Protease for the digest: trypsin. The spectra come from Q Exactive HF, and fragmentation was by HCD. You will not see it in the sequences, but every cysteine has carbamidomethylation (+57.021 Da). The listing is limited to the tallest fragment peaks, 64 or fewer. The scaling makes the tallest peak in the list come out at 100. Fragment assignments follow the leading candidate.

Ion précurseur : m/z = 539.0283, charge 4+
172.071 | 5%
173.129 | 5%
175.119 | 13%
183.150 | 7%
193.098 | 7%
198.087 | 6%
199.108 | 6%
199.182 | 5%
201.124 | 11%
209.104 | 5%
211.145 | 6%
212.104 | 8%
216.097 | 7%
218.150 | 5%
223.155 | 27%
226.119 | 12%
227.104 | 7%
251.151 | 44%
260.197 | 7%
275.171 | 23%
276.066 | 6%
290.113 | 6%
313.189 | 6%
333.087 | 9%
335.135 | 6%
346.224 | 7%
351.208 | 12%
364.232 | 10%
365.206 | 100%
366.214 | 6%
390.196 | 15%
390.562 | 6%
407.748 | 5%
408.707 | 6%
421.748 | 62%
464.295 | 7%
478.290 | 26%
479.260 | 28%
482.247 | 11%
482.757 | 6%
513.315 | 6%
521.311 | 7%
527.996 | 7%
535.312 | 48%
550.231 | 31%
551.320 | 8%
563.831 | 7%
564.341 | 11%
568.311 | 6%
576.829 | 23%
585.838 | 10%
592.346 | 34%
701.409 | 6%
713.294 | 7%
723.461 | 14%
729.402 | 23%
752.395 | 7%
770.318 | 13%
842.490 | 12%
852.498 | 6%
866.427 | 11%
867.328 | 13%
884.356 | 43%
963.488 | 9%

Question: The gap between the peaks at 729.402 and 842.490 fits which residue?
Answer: gap=113.088; residue=leucine or isoleucine (L/I); residue mass=113.084

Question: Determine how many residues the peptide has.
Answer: 19 amino acid residues.

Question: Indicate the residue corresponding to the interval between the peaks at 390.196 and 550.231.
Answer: A residue mass of 160.031, that of cysteine (C) with carbamidomethylation, matches the observed gap of 160.035.

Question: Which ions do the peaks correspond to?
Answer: y2+ = 218.150, y3+ = 275.171, y4+ = 390.196, y5+ = 550.231, y6+ = 713.294, y7+ = 770.318, y8+ = 884.356, b2+ = 251.151, b3+ = 364.232, b4+ = 479.260, b5+ = 592.346, b6+ = 729.402, b6++ = 365.206, b7+ = 842.490, b7++ = 421.748, b8++ = 478.290, b9++ = 535.312, b10++ = 585.838, y2-NH3+ = 201.124, y8-NH3+ = 867.328, b3-H2O+ = 346.224, b10-H2O++ = 576.829, a2+ = 223.155, a6+ = 701.409, internal NG = 172.071, internal NT-H2O = 198.087, internal NT = 216.097, internal CD = 276.066, internal CDG = 333.087, internal NGY = 335.135

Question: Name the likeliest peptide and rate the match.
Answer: HLIDLHIINTVNGYCDGAK
How sure: firm
Next best: none found

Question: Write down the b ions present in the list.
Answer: b2, b3, b4, b5, b6, b7, b8, b9 and b10.

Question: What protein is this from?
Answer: Putative phospholipase B-like 1 (Y37D8A.2, Q9XWV2, Caenorhabditis elegans), residues 97 to 115.